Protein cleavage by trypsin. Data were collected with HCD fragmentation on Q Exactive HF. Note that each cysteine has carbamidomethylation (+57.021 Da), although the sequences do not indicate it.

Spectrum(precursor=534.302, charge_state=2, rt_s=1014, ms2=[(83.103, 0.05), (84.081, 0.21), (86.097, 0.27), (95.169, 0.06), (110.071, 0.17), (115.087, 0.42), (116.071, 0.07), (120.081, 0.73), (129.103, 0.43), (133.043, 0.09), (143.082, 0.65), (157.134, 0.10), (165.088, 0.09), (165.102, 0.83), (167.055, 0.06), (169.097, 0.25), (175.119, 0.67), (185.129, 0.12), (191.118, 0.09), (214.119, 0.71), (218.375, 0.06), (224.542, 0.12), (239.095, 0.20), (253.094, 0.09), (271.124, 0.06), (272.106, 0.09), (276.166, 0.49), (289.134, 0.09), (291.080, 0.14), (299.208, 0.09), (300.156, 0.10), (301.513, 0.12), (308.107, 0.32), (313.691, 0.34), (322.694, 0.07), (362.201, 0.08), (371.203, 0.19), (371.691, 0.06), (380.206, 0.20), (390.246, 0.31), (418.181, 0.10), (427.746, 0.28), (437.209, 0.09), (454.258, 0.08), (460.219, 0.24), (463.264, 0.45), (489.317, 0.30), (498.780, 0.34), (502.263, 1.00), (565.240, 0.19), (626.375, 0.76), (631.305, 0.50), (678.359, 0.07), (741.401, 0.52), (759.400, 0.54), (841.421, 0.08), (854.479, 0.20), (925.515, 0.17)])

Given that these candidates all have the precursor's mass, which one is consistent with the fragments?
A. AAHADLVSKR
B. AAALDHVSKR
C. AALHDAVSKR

Candidate B.

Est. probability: 0.99
Identified fragments: imm K-NH3 (84.081) | imm L/I (86.097) | imm H (110.071) | a_2 (115.087) | b_2 (143.082) | internal AL-CO (157.134) | y_1 (175.119) | internal AL (185.129) | b_3 (214.119) | internal DH (253.094) | internal ALD (300.156) | y_5(2+) (313.691) | y_6-H2O(2+) (362.201) | y_6(2+) (371.203) | y_3 (390.246) | y_7(2+) (427.746) | y_8-H2O(2+) (454.258) | y_8(2+) (463.264) | y_4 (489.317) | y_9(2+) (498.780) | y_5 (626.375) | b_7 (678.359) | y_6 (741.401) | y_7 (854.479) | y_8 (925.515)